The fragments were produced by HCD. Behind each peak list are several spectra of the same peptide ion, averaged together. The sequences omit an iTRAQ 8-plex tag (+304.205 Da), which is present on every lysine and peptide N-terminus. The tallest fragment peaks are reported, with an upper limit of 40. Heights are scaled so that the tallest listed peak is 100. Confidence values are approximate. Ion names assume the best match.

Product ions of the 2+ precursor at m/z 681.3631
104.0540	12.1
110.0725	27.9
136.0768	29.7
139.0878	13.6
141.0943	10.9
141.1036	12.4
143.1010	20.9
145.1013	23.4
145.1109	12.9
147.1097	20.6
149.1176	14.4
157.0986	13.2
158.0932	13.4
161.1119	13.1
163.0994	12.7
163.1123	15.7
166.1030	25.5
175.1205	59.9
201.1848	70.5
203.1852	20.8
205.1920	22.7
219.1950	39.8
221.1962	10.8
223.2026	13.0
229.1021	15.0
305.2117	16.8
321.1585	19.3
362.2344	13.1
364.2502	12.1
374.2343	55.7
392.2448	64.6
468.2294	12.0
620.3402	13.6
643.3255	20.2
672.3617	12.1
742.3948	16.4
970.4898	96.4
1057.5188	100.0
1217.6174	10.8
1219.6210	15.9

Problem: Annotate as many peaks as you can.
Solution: 104.0540 imm(M), 136.0768 imm(Y), 158.0932 y1-NH3+, 175.1205 y1+, 305.2117 whole tag, 321.1585 y2-NH3+, 364.2502 a1+, 392.2448 b1+, 468.2294 y3-NH3+, 620.3402 b3+, 643.3255 y5+, 672.3617 precursor-H2O++, 742.3948 y6+, 970.4898 y8+

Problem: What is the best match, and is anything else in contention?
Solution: SPMVGTFYR (confidence 99%)